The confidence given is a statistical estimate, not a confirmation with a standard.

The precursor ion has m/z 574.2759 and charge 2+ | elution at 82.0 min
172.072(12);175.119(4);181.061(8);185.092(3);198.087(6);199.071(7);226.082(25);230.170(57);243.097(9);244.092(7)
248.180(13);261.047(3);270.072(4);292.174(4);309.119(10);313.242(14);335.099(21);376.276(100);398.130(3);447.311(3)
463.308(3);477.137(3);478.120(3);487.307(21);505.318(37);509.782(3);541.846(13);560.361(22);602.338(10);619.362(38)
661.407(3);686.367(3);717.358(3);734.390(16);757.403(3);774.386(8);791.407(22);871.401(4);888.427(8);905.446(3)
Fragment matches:
376.276,y1 +K[+229.1629]
505.318,y2 +E
619.362,y3 +N
734.390,y4 +D
791.407,y5 +G
905.446,y6 +N
243.097,b2 +[+42.0106]-AE
487.307,y2-H2O
602.338,y3-NH3
717.358,y4-NH3
774.386,y5-NH3
888.427,y6-NH3
172.072,NG internal
226.082,EN-H2O internal
244.092,EN internal
230.170,cleaved tag
Call: [+42.0106]-AENGDNEK[+229.1629]
Assignment confidence: firm
Other possibilities: none in contention
Backbone bonds with an ion: 6 of 7 | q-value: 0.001 | Protein: Lupus La protein (SSB, P05455)

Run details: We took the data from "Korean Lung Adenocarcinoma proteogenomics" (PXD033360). Origin (species): Homo sapiens. Experimental condition: material: lung tissue; clinical group: never-smoker lung adenocarcinoma without EGFR or ALK alteration; extract: tryptic peptides, high-pH reversed-phase fraction, global proteome; fraction: 12. Cleaved with trypsin. Setup: Q Exactive, HCD.